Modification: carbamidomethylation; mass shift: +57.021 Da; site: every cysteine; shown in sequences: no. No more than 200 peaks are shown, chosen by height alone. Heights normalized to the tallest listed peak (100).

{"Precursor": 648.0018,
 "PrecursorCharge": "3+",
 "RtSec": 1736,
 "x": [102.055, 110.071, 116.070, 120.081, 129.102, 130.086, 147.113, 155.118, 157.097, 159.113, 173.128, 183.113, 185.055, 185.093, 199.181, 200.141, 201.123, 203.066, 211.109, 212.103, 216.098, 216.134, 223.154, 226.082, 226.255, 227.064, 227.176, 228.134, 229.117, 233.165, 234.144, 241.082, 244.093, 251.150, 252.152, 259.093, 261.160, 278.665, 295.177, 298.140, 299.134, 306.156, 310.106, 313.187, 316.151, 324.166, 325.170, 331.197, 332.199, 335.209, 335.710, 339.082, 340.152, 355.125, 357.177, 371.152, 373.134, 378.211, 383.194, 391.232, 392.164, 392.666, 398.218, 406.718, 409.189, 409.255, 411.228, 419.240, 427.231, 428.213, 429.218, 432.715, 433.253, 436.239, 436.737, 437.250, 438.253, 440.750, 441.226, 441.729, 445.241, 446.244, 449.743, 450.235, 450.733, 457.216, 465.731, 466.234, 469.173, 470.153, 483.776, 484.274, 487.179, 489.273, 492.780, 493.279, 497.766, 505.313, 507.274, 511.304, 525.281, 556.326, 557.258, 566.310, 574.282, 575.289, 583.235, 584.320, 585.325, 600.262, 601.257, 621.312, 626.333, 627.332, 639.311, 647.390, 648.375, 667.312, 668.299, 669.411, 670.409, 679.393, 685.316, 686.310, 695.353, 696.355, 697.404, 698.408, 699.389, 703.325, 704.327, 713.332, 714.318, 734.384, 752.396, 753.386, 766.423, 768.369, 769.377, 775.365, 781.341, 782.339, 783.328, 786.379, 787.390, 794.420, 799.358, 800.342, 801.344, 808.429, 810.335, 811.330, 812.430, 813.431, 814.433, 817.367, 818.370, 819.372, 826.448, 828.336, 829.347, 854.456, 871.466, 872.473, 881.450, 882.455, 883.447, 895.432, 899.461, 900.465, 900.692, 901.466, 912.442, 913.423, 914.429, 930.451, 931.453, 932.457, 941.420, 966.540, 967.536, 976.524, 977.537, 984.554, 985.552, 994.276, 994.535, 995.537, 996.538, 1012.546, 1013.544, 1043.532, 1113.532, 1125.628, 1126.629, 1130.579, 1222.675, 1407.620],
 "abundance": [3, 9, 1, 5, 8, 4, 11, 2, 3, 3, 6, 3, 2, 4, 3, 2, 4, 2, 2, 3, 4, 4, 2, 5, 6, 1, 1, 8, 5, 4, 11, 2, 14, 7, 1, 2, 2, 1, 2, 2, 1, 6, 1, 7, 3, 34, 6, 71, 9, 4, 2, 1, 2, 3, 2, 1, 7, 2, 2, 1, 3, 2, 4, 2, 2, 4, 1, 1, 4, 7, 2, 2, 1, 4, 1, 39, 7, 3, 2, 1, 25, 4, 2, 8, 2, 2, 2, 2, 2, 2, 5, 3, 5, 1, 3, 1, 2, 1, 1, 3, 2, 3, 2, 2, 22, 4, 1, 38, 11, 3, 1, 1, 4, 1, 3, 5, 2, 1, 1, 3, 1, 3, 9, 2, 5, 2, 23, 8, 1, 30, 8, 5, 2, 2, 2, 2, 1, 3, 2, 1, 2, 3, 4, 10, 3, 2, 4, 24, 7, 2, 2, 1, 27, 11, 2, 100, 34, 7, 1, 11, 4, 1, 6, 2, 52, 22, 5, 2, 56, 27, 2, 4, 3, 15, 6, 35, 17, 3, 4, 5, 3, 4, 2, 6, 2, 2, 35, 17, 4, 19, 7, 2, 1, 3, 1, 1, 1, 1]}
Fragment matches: y1 +K 147.11; y2 +S 234.14; y3 +P 331.20; y4 +N 445.24; y5 +E 574.28; y6 +E 703.33; y7 +N 817.37; y7^2 409.19; y8 +L 930.45; y8^2 465.73; y9 +L 1043.53; b3 +SVH 324.17; b4 +L 437.25; b5 +F 584.32; b6 +I 697.40; b7 +D 812.43; b7^2 406.72; b8 +S 899.46; b8^2 450.24; b9 +L 1012.55; b10 +L 1125.63; y1-H2O 129.10; y1-NH3 130.09; y2-H2O 216.13; y3-H2O 313.19; y3-H2O^2 157.10; y4-H2O 427.23; y4-NH3 428.21; y5-NH3 557.26; y6-H2O 685.32; y7-H2O 799.36; y7-NH3 800.34; y8-H2O 912.44; y8-NH3 913.42; y8-NH3^2 457.22; y10-NH3 1113.53; b3-H2O 306.16; b4-H2O 419.24; b5-H2O 566.31; b6-H2O 679.39; b7-H2O 794.42; b8-H2O 881.45; b8-H2O^2 441.23; b9-H2O 994.54; b9-H2O^2 497.77; a2 159.11; a4 409.26; a5 556.33; a6 669.41; a8 871.47; a9 984.55; int SL-CO 173.13; int SL-H2O 183.11; int DS-H2O 185.06; int PS 185.09; int LL-CO 199.18; int LN-CO 200.14; int SL 201.12; int DS 203.07; int NP 212.10; int NE-CO 216.10; int HL-CO 223.15; int NE-H2O 226.08; int LL 227.18; int LN 228.13; int ID 229.12; int LF-CO 233.17; int EE-H2O 241.08; int NE 244.09; int HL 251.15; int EE 259.09; int LF 261.16; int IDS-H2O 298.14; int NPS 299.13; int IDS 316.15; int NEE-H2O 355.13; int LNE 357.18; int NEE 373.13; int HLF 398.22; int NEEN 487.18; int LFID 489.27; int HLFI 511.30; imm E 102.06; imm H 110.07; imm F 120.08; int HL isotope 252.15; b3 isotope 325.17; y3 isotope 332.20; y4-NH3 isotope 429.22; b4 isotope 438.25; b8-H2O^2 isotope 441.73; y4 isotope 446.24; b8^2 isotope 450.73; y8^2 isotope 466.23; y5 isotope 575.29; b5 isotope 585.33; a6 isotope 670.41; b6 isotope 698.41; y6 isotope 704.33; y7-NH3 isotope 801.34; b7 isotope 813.43; b7 2nd isotope 814.43; y7 isotope 818.37; y7 2nd isotope 819.37; a8 isotope 872.47; b8-H2O isotope 882.46; b8 isotope 900.47; b8 2nd isotope 901.47; y8-NH3 isotope 914.43; y8 isotope 931.45; y8 2nd isotope 932.46; a9 isotope 985.55; b9-H2O isotope 995.54; b9-H2O 2nd isotope 996.54; b9 isotope 1013.54; b10 isotope 1126.63
Peptide call: SVHLFIDSLLNEENPSK
Estimated confidence: very strong
Lower-ranked matches: none
PTMs: none | Order not fixed by the main ion series: S1-H3

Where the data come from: For digestion, trypsin was used. Spectra from Orbitrap Exploris 480.